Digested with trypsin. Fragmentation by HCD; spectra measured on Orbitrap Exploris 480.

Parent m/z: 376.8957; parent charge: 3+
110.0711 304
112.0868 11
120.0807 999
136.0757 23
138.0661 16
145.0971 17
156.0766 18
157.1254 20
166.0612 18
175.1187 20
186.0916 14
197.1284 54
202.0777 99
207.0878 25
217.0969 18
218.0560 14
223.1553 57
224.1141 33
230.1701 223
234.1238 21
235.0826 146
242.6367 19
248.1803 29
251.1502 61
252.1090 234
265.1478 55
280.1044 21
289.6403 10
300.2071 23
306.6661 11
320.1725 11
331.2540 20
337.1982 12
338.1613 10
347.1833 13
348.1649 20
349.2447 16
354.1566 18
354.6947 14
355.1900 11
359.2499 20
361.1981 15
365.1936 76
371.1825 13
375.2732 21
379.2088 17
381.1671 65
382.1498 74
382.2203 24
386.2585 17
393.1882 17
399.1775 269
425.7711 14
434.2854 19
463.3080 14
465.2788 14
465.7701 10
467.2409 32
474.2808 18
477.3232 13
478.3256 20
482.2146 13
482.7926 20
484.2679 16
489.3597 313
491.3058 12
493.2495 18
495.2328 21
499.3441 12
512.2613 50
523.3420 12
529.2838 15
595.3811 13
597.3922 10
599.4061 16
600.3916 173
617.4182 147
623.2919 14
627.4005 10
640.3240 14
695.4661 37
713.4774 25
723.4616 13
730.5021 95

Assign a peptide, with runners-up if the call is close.
FNHIQLK(tmt)
Estimated probability: 99%

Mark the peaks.
y2: 489.3597
y3: 617.4182
y4: 730.5021
y5²⁺: 434.2854
y6²⁺: 491.3058
b3: 399.1775
b4: 512.2613
b5: 640.3240
y1-NH3: 359.2499
y3-H2O: 599.4061
y3-NH3: 600.3916
y4-NH3: 713.4774
y5-NH3²⁺: 425.7711
y6-NH3²⁺: 482.7926
b3-H2O: 381.1671
b3-NH3: 382.1498
b4-NH3: 495.2328
b5-NH3: 623.2919
a2: 234.1238
a3: 371.1825
a4: 484.2679
HI-CO internal: 223.1553
NH-CO internal: 224.1141
HI internal: 251.1502
NH internal: 252.1090
NHI internal: 365.1936
HIQ internal: 379.2088
NHIQ internal: 493.2495
imm(H): 110.0711
imm(F): 120.0807
tag ion: 230.1701

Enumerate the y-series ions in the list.
y2, y3, y4, y5 and y6.

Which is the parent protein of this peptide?
GLPGLI family protein (EG352_20070, A0AAD0YYZ0, Chryseobacterium indologenes), residues 329 to 335; number of other genes with the same peptide: 5.